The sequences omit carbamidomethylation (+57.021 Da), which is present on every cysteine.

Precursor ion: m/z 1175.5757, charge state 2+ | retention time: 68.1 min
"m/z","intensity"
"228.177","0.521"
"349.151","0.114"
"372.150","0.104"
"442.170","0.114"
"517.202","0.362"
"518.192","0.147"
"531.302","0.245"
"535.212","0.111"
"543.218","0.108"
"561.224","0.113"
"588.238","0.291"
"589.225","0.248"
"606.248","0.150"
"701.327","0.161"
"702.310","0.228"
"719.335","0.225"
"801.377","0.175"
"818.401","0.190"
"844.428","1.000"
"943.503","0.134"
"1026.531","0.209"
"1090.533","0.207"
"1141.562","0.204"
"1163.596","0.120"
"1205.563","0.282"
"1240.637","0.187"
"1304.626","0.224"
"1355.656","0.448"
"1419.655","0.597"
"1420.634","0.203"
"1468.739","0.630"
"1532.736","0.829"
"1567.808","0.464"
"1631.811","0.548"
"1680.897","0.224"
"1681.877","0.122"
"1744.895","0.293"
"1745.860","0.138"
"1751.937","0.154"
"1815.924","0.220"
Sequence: EGANYALVIDVDM[Oxidation]VPSEGLWR (prob. 99%)
Modifications: oxidation on M13
Molecular formula: C104H160N26O34S
Calculated monoisotopic mass: 2349.1311 Da
Error: +2.4 ppm
Bonds covered: 12 of 20
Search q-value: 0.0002
Protein match: Beta-1,4-glucuronyltransferase 1 (B4GAT1, O43505)
Position in protein: 218-238
Species: Homo sapiens
Neutral mass: 2349.137 Da
Residues the ladder does not order: E1-N4, P15-E17, G18-R21
Matched peaks: y7 844.428 | y13 1532.736 | y13-CH4SO 1468.739 | y12 1419.655 | y14 1631.811 | y14-CH4SO 1567.808 | y12-CH4SO 1355.656 | b5-H2O 517.202 | y15 1744.895 | b6-H2O 588.238 | y10 1205.563 | b6-NH3 589.225 | y4 531.302 | b7-NH3 702.310 | b7 719.335 | y11 1304.626 | y15-CH4SO 1680.897 | y16 1815.924 | y9-CH4SO 1026.531 | y9 1090.533 | y10-CH4SO 1141.562 | b8 818.401 | y11-CH4SO 1240.637 | b8-NH3 801.377 | b7-H2O 701.327 | y16-CH4SO 1751.937 | b6 606.248 | b5-NH3 518.192 | y8 943.503 | internal ANY 349.151 | b5 535.212 | b4 372.150

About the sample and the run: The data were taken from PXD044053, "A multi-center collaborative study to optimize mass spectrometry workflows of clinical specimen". The sample material stems from Homo sapiens. Protein digestion was performed with trypsin. The technique used to fragment the peptides was HCD.